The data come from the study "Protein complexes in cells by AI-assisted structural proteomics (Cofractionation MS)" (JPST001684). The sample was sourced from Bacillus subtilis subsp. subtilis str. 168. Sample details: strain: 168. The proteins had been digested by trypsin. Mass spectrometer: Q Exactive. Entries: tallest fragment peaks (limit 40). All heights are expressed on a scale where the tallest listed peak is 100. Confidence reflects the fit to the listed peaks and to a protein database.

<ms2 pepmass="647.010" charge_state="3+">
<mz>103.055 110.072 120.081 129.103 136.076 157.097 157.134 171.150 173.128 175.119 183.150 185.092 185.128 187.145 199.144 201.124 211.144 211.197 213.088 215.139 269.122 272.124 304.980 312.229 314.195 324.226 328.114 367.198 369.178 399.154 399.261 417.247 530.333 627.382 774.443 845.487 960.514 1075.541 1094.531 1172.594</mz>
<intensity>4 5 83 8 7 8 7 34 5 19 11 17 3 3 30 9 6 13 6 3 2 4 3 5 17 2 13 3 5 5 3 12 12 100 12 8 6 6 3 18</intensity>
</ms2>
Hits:
- VVLSPSPSPDDAFPLIER (prob. 0.99)
Monoisotopic mass: 1938.0098 Da | Intensity explained: 88% | Bonds covered: 12 of 17 | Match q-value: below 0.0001 | Protein's organism: Bacillus subtilis | Neutral mass: 1938.008 Da | Order not shown by the fragments: P5-S8, I16-E17
Peaks accounted for: imm F = 120.081, internal SP-28 = 157.097, a2 = 171.150, internal LS-28 = 173.128, y1 = 175.119, internal PL-28 = 183.150, internal SP = 185.092, b2 = 199.144, internal LS = 201.124, internal PL = 211.144, internal PD = 213.088, internal SPS = 272.124, b3 = 312.229, y5(2+) = 314.195, internal PLI = 324.226, internal PDD = 328.114, internal SPSP = 369.178, internal PDDA = 399.154, b4 = 399.261, y3 = 417.247, y4 = 530.333, y5 = 627.382, y6 = 774.443, y7 = 845.487, y8 = 960.514, y9 = 1075.541, b11 = 1094.531, y10 = 1172.594